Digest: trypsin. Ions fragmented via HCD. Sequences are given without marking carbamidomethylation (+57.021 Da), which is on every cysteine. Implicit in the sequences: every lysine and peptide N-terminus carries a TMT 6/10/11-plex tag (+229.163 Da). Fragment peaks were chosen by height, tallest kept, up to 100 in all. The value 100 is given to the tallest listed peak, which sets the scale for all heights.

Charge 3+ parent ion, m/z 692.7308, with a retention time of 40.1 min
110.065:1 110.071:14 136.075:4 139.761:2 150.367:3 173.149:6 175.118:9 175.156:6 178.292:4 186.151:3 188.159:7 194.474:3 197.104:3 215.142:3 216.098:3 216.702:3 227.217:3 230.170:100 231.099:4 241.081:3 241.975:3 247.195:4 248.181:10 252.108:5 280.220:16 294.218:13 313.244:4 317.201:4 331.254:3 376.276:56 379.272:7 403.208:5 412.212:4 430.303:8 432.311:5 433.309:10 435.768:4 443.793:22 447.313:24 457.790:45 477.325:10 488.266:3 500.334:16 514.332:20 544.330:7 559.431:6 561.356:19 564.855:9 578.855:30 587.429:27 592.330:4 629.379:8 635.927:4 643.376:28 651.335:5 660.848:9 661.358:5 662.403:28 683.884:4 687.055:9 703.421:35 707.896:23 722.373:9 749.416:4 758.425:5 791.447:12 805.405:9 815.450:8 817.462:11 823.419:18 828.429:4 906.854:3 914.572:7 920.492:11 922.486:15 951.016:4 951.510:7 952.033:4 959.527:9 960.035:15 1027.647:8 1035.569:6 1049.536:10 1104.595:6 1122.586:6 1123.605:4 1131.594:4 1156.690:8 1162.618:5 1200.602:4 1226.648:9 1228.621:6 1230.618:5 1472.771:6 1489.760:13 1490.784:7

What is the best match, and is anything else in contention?
KPTELEEETNAK
Confidence: 0.99

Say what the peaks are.
y1 +K = 376.276; y2 +A = 447.313; y3 +N = 561.356; y4 +T = 662.403; y5 +E = 791.447; y6 +E = 920.492; y7 +E = 1049.536; y8 +L = 1162.618; y11 +PTE = 1489.760; b1 +K = 587.429; b1 2+ = 294.218; b4 +PTE = 914.572; b4 2+ = 457.790; b5 +L = 1027.647; b5 2+ = 514.332; b6 +E = 1156.690; b6 2+ = 578.855; b7 2+ +E = 643.376; b8 2+ +E = 707.896; b9 2+ +T = 758.425; y3-NH3 = 544.330; b9-H2O 2+ = 749.416; a1 = 559.431; precursor-NH3 3+ = 687.055; internal TN = 216.098; internal TE = 231.099; intact tag = 230.170

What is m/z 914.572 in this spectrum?
m/z 914.572 represents b4, namely the first 4 residues (KPTE), charge 1+.

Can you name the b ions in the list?
b1, b4, b5, b6, b7, b8 and b9.

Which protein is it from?
Golgb1 protein (Golgb1, B2RWW2, Mus musculus), residues 1456 to 1467.